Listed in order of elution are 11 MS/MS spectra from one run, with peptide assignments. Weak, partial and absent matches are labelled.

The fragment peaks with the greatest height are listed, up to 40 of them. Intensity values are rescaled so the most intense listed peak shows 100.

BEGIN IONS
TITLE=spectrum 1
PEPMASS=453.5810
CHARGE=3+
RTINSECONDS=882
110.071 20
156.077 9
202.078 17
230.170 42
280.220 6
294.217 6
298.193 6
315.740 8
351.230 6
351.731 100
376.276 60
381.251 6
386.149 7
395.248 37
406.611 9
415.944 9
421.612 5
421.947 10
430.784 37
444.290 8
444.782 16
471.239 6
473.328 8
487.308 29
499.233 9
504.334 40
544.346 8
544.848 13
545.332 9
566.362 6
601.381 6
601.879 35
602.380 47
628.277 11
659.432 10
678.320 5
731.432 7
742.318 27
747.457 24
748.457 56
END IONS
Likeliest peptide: M[Oxidation]THIENIQK[TMT6plex]
Probability: 0.95
Error: -1.1 ppm
Identified fragments: 110.07 = imm. H; 230.17 = tag ion; 376.28 = y1; 386.15 = b3; 471.24 = a4; 487.31 = y2-NH3; 499.23 = b4; 504.33 = y2; 628.28 = b5; 678.32 = b6-CH4SO; 742.32 = b6

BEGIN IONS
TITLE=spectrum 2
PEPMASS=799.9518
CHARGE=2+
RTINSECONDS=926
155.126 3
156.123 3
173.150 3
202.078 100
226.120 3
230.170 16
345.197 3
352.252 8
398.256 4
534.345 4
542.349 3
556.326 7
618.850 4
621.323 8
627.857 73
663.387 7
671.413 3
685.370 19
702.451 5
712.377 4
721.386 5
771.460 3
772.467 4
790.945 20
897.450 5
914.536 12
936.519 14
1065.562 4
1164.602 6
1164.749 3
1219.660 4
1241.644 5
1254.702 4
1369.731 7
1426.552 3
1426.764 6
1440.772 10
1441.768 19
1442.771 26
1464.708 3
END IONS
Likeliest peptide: [TMT6plex]-DK[TMT6plex]PDEASK[TMT6plex] with a sodium ion in place of a proton (+21.982 Da); the site is not settled
Probability: 0.90
Identified fragments: 230.17 = tag ion; 345.20 = b1; 534.35 = y3; 618.85 = y7-H2O(2+); 627.86 = y7(2+); 685.37 = y4; 702.45 = b2; 790.95 = precursor-H2O(2+); 897.45 = y6; 914.54 = b4; 1065.56 = b5; 1254.70 = y7

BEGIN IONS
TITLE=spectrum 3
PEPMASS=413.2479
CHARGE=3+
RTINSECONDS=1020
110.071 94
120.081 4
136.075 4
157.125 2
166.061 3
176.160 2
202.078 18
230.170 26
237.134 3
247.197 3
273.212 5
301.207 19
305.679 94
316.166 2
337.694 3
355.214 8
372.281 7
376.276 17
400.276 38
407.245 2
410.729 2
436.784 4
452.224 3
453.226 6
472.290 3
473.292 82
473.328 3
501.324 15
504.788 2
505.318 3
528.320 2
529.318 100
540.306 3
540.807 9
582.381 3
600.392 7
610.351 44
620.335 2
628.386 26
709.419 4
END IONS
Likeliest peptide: [TMT6plex]-AVEVHD[Dehydrated]K[TMT6plex]
Probability: 0.90
Error: -1.1 ppm
Identified fragments: 110.07 = imm. H; 230.17 = tag ion; 237.13 = internal VH; 273.21 = a1; 301.21 = b1; 305.68 = y3(2+); 355.21 = y4(2+); 372.28 = a2; 376.28 = y1; 400.28 = b2; 407.25 = precursor-H2O(3+); 410.73 = y5-H2O(2+); 473.29 = y2; 501.32 = a3; 529.32 = b3; 600.39 = a4; 610.35 = y3; 628.39 = b4; 709.42 = y4

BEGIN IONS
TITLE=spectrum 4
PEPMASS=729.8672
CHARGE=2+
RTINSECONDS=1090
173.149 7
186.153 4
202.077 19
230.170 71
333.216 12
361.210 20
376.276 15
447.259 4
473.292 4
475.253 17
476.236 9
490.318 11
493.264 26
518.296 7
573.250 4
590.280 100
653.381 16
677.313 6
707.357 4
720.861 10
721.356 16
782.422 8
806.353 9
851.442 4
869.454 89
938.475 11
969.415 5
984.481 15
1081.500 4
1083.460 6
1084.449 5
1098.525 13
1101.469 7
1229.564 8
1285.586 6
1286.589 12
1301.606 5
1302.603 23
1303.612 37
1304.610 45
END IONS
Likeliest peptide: [TMT6plex]-MNN[Deamidated]SEYNK[TMT6plex]
Probability: 0.99
Error: -1.9 ppm
Identified fragments: 230.17 = tag ion; 333.22 = a1; 361.21 = b1; 376.28 = y1; 447.26 = a2; 473.29 = y2-NH3; 475.25 = b2; 490.32 = y2; 573.25 = b3-NH3; 590.28 = b3; 653.38 = y3; 677.31 = b4; 720.86 = precursor-H2O(2+); 721.36 = precursor-NH3(2+); 782.42 = y4; 806.35 = b5; 851.44 = y5-H2O; 869.45 = y5; 969.42 = b6; 984.48 = y6; 1081.50 = y7-NH3; 1083.46 = b7; 1098.53 = y7

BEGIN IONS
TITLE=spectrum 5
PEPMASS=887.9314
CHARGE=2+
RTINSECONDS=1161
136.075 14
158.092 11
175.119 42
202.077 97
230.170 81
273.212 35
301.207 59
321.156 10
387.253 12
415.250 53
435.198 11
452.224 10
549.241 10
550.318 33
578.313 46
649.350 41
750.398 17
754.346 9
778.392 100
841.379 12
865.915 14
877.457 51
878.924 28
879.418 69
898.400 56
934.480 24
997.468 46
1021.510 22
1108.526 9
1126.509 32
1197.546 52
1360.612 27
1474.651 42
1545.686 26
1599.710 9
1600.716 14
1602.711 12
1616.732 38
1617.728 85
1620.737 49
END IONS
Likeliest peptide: no peptide assigned

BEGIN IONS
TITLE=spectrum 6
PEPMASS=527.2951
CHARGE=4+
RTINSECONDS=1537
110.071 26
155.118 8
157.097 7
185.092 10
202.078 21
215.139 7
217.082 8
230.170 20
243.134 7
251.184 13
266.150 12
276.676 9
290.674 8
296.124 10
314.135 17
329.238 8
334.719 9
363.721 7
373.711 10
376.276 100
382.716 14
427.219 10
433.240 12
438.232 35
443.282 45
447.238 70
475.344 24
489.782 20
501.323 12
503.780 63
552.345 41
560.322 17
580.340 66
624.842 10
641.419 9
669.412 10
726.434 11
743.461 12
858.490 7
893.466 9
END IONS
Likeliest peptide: [TMT6plex]-VNHPSEILEDGQT[Dehydrated]VK[TMT6plex]
Probability: 0.85
Not ruled out: none of these (0.15)
Error: -0.5 ppm
Identified fragments: 110.07 = imm. H; 157.10 = internal PS-CO; 185.09 = internal PS; 215.14 = internal EI-CO; 217.08 = internal SE; 230.17 = tag ion; 243.13 = internal EI; 290.67 = b3(2+); 296.12 = internal PSE-H2O; 314.14 = internal PSE; 329.24 = b1; 334.72 = y4-H2O(2+); 363.72 = y5-NH3(2+); 373.71 = b5-H2O(2+); 376.28 = y1; 382.72 = b5(2+); 427.22 = internal PSEI; 438.23 = b6-H2O(2+); 443.28 = b2; 447.24 = b6(2+); 475.34 = y2; 503.78 = b7(2+); 552.35 = a3; 560.32 = b8(2+); 580.34 = b3; 624.84 = b9(2+); 669.41 = y4-NH3; 726.43 = y5-NH3; 743.46 = y5; 858.49 = y6; 893.47 = b6

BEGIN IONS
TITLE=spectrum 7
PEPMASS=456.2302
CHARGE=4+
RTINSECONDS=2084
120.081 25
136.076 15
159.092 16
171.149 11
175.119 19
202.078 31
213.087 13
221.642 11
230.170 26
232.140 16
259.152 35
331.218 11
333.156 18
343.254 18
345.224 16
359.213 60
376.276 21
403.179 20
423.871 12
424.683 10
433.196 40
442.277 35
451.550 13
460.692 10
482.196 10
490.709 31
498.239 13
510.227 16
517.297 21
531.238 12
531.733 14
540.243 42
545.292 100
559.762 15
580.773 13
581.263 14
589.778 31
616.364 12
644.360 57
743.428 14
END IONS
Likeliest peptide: [TMT6plex]-EWVVVDAEGQPLGR with a calcium ion in place of two protons (+37.947 Da) (unlocalised)
Probability: 0.90
Identified fragments: 159.09 = imm. W; 175.12 = y1; 221.64 = y4(2+); 230.17 = tag ion; 232.14 = y2; 331.22 = a1; 345.22 = y3; 359.21 = b1; 424.68 = y8-NH3(2+); 433.20 = y8(2+); 442.28 = y4; 482.20 = y9-NH3(2+); 490.71 = y9(2+); 517.30 = a2; 531.24 = y10-H2O(2+); 531.73 = y10-NH3(2+); 540.24 = y10(2+); 545.29 = b2; 580.77 = y11-H2O(2+); 581.26 = y11-NH3(2+); 589.78 = y11(2+); 616.36 = a3; 644.36 = b3; 743.43 = b4

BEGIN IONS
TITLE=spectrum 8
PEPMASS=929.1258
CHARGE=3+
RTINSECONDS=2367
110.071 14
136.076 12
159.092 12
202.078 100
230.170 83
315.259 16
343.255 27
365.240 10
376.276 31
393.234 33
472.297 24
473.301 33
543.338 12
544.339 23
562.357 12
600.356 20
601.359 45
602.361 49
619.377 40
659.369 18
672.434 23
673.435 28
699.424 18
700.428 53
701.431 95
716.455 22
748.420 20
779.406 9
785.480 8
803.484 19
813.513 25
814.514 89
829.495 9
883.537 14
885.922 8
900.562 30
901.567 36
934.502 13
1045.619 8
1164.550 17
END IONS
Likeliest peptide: [TMT6plex]-YPIISIEDGM[Oxidation]QENDWEGWK[TMT6plex] as its M+1 isotope
Probability: 0.50
Not ruled out: [TMT6plex]-YPIISIEDGM[Oxidation]QEDDWEGWK[TMT6plex] (0.45)
The evidence is split between these peptides.
Identified fragments (best match): 136.08 = imm. Y; 159.09 = imm. W; 230.17 = tag ion; 365.24 = a1; 376.28 = y1; 393.23 = b1; 562.36 = y2; 619.38 = y3; 716.46 = b4; 748.42 = y4; 785.48 = b5-H2O; 803.48 = b5; 934.50 = y5; 1045.62 = b7

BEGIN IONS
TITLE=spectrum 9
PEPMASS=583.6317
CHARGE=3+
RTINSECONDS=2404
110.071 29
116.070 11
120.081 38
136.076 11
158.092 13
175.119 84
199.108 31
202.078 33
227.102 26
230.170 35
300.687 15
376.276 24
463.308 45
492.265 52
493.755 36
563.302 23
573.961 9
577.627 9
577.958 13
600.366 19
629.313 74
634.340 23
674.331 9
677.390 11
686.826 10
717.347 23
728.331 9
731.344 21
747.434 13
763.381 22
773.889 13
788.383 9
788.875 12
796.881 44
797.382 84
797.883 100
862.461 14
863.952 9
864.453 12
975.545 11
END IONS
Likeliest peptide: no peptide assigned

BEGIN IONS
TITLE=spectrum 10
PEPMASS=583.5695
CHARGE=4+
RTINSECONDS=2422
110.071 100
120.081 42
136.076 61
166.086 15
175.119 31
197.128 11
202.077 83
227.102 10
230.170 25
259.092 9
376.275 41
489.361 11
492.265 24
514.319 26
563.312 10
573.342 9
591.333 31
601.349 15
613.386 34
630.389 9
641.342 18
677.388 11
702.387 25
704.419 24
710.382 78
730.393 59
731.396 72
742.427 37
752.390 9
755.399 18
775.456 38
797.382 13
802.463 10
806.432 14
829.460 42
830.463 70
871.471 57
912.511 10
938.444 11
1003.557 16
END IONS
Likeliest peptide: [TMT6plex]-DFVIAHPSANVEAVATALVR and a sodium ion in place of a proton (+21.982 Da), position not fixed by the fragments
Probability: 0.40
Not ruled out: none of these (0.60)
Identified fragments: 110.07 = imm. H; 120.08 = imm. F; 175.12 = y1; 230.17 = tag ion; 492.27 = b2; 591.33 = b3; 630.39 = y6; 641.34 = b10(2+); 704.42 = b4; 710.38 = y14(2+); 775.46 = b5; 912.51 = b6

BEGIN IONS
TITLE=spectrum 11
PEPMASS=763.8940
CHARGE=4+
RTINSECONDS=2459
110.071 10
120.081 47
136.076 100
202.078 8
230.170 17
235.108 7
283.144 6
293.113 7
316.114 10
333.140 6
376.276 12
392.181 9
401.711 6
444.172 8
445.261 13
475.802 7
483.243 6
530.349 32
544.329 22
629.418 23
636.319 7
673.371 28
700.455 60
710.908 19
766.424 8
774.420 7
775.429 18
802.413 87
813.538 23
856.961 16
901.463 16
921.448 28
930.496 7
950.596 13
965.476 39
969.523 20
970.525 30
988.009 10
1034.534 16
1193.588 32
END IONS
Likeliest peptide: [TMT6plex]-SQVEEYLDFYEGEGVQHIAVAT[Dehydrated]K[TMT6plex]
Probability: 0.90
Error: -4.1 ppm
Identified fragments: 110.07 = imm. H; 120.08 = imm. F; 136.08 = imm. Y; 230.17 = tag ion; 293.11 = internal EY; 316.11 = internal EGE; 376.28 = y1; 392.18 = internal YLD; 445.26 = b2; 475.80 = y7(2+); 530.35 = y3; 544.33 = b3; 629.42 = y4; 673.37 = b4; 700.46 = y5; 710.91 = y12(2+); 766.42 = y13-H2O(2+); 774.42 = a5; 775.43 = y13(2+); 802.41 = b5; 813.54 = y6; 856.96 = y14(2+); 930.50 = y15(2+); 950.60 = y7; 965.48 = b6; 988.01 = y16(2+); 1193.59 = b8

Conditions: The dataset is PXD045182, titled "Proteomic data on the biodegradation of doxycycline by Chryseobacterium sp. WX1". Organism(s): Chryseobacterium sp. P567. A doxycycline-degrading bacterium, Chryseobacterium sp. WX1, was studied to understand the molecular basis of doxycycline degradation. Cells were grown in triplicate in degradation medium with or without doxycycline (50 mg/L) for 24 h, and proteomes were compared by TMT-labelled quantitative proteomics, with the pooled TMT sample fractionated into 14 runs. The sample: strain: WX1; material: cells; time: 24 h; medium: doxycycline degradation medium. Proteins were proteolysed with trypsin. For these measurements the instrument was Orbitrap Exploris 480 and fragmentation was done by HCD.